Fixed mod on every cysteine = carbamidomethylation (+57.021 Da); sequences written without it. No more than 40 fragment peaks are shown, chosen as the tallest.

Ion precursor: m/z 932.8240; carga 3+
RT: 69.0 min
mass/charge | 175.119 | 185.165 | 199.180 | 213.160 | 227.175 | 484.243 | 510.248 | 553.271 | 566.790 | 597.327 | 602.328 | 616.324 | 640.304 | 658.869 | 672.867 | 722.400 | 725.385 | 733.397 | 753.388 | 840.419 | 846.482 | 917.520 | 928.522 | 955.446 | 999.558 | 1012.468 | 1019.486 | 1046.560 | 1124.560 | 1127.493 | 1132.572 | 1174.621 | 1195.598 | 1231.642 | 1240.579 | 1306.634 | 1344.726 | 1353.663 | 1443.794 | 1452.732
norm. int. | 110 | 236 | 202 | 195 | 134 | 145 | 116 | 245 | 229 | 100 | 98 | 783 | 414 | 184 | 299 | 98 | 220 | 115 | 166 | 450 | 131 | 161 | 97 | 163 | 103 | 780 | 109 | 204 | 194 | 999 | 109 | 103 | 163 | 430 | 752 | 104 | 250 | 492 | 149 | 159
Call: IVSPHAQLAEQGLVILDGDSLSGSFSR [secure, 99%]
Chemical formula: C122H198N34O41; Theoretical neutral mass: 2795.4454 Da; Error: +1.7 ppm; Bonds covered: 18 of 26; From protein: AMMECR1 domain-containing protein (Q6EXA5); Residues the ladder does not order: I1-V2, S3-Q7, G23-S26
Annotated peaks: 175.12 (y1), 185.17 (a2), 199.18 (internal-IL-CO), 213.16 (b2), 227.18 (internal-IL), 553.27 (y5), 616.32 (b12²⁺), 640.30 (y6), 672.87 (b13²⁺), 722.40 (b14²⁺), 733.40 (b7), 753.39 (y7), 840.42 (y8), 846.48 (b8), 917.52 (b9), 955.45 (y9), 1012.47 (y10), 1046.56 (b10), 1127.49 (y11), 1174.62 (b11), 1231.64 (b12), 1240.58 (y12), 1344.73 (b13), 1353.66 (y13), 1443.79 (b14), 1452.73 (y14)

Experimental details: The biological source of the sample is Dehalobacter restrictus. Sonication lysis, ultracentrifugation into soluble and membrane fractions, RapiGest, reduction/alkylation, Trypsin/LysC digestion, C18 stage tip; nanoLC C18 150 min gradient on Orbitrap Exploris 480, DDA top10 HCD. Proteins were proteolysed with trypsin. Fragmentation by HCD; spectra measured on Orbitrap Exploris 480.